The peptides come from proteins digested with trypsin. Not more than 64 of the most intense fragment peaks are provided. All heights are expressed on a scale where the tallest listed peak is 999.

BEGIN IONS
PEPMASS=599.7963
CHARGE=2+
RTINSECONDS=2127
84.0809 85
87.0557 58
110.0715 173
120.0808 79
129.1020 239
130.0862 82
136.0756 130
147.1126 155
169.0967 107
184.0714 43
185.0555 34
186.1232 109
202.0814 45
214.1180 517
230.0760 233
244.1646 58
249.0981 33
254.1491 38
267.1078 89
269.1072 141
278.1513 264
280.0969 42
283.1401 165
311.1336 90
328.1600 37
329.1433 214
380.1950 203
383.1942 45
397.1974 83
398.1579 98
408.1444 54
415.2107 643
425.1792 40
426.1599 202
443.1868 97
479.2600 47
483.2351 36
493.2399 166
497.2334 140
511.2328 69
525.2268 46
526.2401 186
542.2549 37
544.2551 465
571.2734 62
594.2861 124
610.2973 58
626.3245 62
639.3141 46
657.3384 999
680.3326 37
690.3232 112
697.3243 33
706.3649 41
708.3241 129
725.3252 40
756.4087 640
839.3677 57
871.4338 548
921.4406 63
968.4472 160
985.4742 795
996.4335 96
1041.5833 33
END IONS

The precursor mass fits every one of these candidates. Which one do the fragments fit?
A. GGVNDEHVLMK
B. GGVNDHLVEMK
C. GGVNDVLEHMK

GGVNDVLEHMK, candidate C.

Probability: 0.99
Explained peaks: 657.3384 y(5), 985.4742 y(8), 415.2107 y(3), 756.4087 y(6), 871.4338 y(7), 214.1180 b(3), 544.2551 y(4), 278.1513 y(2), 129.1020 y(1)-H2O, 230.0760 internal-ND, 329.1433 internal-VND, 380.1950 internal-LEH, 426.1599 b(5)-NH3, 526.2401 y(4)-H2O, 110.0715 Imm-H, 493.2399 y(8)++, 968.4472 y(8)-NH3, 147.1126 y(1), 269.1072 internal-HM, 186.1232 a(3), 443.1868 b(5), 311.1336 b(4)-NH3, 267.1078 internal-EH, 84.0809 Imm-K-NH3, 397.1974 y(3)-H2O, 130.0862 y(1)-NH3, 511.2328 internal-LEHM, 921.4406 b(9), 87.0557 a(2), 479.2600 internal-VLEH, 525.2268 b(6)-NH3, 202.0814 internal-ND-CO, 425.1792 b(5)-H2O, 328.1600 b(4), 542.2549 b(6), 249.0981 internal-EH-H2O